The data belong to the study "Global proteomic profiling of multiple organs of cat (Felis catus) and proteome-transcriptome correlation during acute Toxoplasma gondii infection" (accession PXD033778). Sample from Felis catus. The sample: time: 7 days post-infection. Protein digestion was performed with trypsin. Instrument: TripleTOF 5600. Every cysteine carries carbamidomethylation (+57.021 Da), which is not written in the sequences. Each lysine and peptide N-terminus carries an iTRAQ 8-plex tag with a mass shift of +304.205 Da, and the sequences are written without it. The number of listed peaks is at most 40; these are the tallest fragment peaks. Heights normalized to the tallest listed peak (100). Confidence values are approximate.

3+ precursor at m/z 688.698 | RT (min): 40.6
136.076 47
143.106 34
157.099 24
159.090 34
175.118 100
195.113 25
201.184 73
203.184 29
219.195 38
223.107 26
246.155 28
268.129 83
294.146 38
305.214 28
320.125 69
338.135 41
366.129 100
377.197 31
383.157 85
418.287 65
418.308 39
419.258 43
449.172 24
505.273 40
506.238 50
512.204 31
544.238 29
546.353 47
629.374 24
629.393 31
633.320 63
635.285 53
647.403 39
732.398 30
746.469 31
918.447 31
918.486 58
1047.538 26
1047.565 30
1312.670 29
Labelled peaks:
y1: 175.118
y2: 246.155
y5: 505.273
y6: 633.320
y7: 732.398
y9: 918.447
b2: 546.353
b3: 647.403
b4: 746.469
b7: 1047.565
b3-18: 629.393
tag ion: 305.214
Sequence: LQTVEDGVDAVQTASAR
Confidence: firm
Modified residues: only the fixed ones
Chemical formula: C79[13C]7H146N25[15N]O32
Calculated mass: 2063.0802 Da
Cleavages seen: 10 of 16
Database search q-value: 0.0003
From protein: Cytoskeleton associated protein 4 (CKAP4, A0ABI7ZVG0)
Protein positions: 397-413
Species: Felis catus
Residues the ladder does not order: L1-Q2, E5-G7, D9-A10, T13-S15